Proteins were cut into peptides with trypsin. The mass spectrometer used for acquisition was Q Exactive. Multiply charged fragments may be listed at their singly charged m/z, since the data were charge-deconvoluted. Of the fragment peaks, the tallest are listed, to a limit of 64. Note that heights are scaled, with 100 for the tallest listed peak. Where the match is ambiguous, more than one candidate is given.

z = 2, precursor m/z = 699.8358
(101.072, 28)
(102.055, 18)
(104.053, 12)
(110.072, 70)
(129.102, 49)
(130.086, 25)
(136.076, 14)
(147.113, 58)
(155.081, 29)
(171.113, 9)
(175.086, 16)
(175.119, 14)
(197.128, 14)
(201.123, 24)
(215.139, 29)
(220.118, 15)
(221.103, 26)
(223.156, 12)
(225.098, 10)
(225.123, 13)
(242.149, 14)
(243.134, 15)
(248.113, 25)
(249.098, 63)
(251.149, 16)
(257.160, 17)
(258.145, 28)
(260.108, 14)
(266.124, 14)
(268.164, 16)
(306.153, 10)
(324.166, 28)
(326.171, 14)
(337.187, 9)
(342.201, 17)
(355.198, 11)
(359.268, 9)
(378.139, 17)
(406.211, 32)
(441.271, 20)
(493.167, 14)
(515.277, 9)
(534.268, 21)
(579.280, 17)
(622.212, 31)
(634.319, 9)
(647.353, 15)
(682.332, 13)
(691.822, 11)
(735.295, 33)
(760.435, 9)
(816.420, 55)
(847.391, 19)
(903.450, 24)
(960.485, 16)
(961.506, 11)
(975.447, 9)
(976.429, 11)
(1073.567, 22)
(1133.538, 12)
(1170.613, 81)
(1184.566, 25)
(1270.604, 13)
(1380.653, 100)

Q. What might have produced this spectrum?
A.
  QHEDELIQMQK (prob. 99%)

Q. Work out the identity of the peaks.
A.
* 110.072 = H immonium
* 249.098 = b2-NH3+
* 147.113 = y1+
* 129.102 = y1-H2O+
* 735.295 = b6-NH3+
* 406.211 = y3+
* 622.212 = b5-NH3+
* 101.072 = a1+
* 258.145 = y2-NH3+
* 130.086 = y1-NH3+
* 248.113 = b2-H2O+
* 534.268 = y4+
* 847.391 = b7-H2O+
* 102.055 = E immonium
* 257.160 = y2-H2O+
* 378.139 = b3-NH3+
* 647.353 = y5+
* 493.167 = b4-NH3+
* 266.124 = b2+
* 1270.604 = y10+
* 104.053 = M immonium
* 1133.538 = y9+
* 976.429 = b8-NH3+
* 760.435 = y6+
* 975.447 = b8-H2O+

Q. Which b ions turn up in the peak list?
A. b2.

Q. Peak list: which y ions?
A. y1, y3, y4, y5, y6, y9 and y10.